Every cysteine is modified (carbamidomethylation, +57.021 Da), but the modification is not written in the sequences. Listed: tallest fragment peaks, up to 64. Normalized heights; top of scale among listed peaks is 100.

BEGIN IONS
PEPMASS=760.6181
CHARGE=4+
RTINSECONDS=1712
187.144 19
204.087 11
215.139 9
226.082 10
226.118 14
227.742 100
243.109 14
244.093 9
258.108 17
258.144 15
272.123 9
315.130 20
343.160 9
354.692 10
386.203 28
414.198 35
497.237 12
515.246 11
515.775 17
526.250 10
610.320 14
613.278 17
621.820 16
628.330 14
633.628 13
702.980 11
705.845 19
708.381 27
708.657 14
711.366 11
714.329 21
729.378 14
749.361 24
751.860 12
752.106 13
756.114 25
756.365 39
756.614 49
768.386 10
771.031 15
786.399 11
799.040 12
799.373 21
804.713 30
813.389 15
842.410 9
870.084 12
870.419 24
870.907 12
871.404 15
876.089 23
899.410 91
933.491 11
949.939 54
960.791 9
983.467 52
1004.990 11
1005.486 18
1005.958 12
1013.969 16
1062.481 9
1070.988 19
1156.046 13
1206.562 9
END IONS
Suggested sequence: AADGVTLTGINQTGDQSGQNKPSSVSSYEK, very high, 99%
Modifications: none; Chemical formula: C125H203N37O51; Calculated mass: 3038.4429 Da; Error: +0.1 ppm; Explained intensity: 69%; Cleavages seen: 18 of 29; Residues the ladder does not order: A1-D3, G18-K21, P22-V25, S27-K30
Explained peaks:
187.144,internal TL-CO
215.139,internal TL
243.109,internal NQ
244.093,internal DQ
258.108,b3
258.144,y2-H2O
272.123,internal DGV
315.130,b4
343.160,internal ADGV
386.203,a5
414.198,b5
497.237,b6-H2O
515.246,b6
526.250,y4
610.320,b7-H2O
613.278,y5
628.330,b7
633.628,y18+++
705.845,y13++
711.366,b8-H2O
714.329,y20+++
729.378,b8
749.361,y14++
756.114,prec-H2O++++
756.365,prec-NH3++++
756.614,prec-NH3++++ isotope
768.386,b9-H2O
771.031,y22+++
786.399,b9
804.713,y23+++
813.389,y15++
842.410,y24+++
870.907,y16++
871.404,y16++ isotope
876.089,y25+++
899.410,y17++
949.939,y18++
983.467,y9
1013.969,y19++
1062.481,y20-NH3++
1070.988,y20++
1156.046,y22++
1206.562,y23++

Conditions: Digested with trypsin. MS2 fragmentation method: HCD.